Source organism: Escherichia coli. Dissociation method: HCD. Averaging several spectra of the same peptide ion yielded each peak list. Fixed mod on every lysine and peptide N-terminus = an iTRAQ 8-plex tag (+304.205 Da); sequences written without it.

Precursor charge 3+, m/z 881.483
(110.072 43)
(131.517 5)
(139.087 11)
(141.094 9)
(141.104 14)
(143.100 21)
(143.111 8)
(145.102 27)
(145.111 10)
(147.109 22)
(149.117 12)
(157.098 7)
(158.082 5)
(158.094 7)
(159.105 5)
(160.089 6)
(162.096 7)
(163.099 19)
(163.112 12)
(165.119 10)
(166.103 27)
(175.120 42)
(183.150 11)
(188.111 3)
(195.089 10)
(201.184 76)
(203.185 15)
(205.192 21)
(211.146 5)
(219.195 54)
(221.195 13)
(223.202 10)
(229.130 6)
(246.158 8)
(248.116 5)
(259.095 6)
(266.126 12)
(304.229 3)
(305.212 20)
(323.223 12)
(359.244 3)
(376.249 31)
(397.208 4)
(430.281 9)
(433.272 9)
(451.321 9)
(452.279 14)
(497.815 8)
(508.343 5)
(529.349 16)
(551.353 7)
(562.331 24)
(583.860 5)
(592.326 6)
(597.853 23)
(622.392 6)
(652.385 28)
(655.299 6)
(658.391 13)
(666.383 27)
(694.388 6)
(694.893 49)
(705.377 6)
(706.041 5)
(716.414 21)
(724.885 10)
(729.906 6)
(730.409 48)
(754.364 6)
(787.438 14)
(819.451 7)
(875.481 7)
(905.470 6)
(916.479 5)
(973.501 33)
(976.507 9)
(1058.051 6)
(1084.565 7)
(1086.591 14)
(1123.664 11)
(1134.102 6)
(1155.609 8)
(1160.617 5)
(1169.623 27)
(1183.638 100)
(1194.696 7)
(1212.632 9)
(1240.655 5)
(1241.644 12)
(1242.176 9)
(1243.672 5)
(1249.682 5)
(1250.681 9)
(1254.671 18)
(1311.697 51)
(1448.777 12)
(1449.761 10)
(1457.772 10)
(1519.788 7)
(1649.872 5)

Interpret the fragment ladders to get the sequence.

The precursor ion at m/z 881.483 carries charge 3+, so its neutral mass is 2641.427 Da.

y-ion ladder, read starting at the C-terminus, from H2O plus a proton (19.018):
y1 175.120: +156.102 = R
y2 246.158: +71.038 = A
y3 359.244: +113.086 = L/I
y4 430.281: +71.037 = A
y5 529.349: +99.068 = V
y6 658.391: +129.042 = E
y7 787.438: +129.047 = E
y8 916.479: +129.041 = E
y9 973.501: +57.022 = G
y10 1086.591: +113.090 = L/I
y11 1183.638: +97.047 = P
y12 1254.671: +71.033 = A
y13 1311.697: +57.026 = G
y15 1519.788: +208.091 = perhaps A + H (order unknown)
From the final y ion to the whole peptide (MH+): 1122.65 = a stretch of undetermined residues

Reading the b ions from the N-terminus, with a proton (1.007) as the start:
b1 376.249: +375.242 = A with the terminal +304.21
b2 433.272: +57.023 = G
b? 1123.664: +690.392 = a stretch of undetermined residues
b? 1194.696: +71.032 = A

Between the cleavages of b 1194.696 and y 1311.697, by the precursor mass: 137.05 = H

Combined: AG(690.392 Da)AHGAPLGEEEVALAR. These steps give only the mass of each gap. Any L could be I.

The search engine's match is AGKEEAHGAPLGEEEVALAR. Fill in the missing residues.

- K[iTRAQ8plex]EE: calculated 690.386, observed 690.392
Calculated mass 2641.429 Da; observed 2641.427 Da.

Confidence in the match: 0.99
Annotated peaks:
1183.638	y11
1311.697	y13
694.893	b8++
730.409	b9++
110.072	imm H
175.120	y1
973.501	y9
376.249	b1
666.383	b7++
562.331	b5++
597.853	b6++
305.212	tag ion
1254.671	y12
529.349	y5
1086.591	y10
787.438	y7
658.391	y6
266.126	internal AHG
1448.777	y14
183.150	internal PL-CO
1123.664	b5
724.885	y14++
195.089	internal HG
1449.761	y14 isotope
433.272	b2
430.281	y4
497.815	b4++
246.158	y2
1194.696	b6
875.481	parent-H2O+++
1519.788	y15
158.094	y1-NH3
592.326	y11++
1134.102	y19++
259.095	internal EE
655.299	internal PLGEEE
229.130	y2-NH3
916.479	y8
211.146	internal PL
397.208	internal PLGE
359.244	y3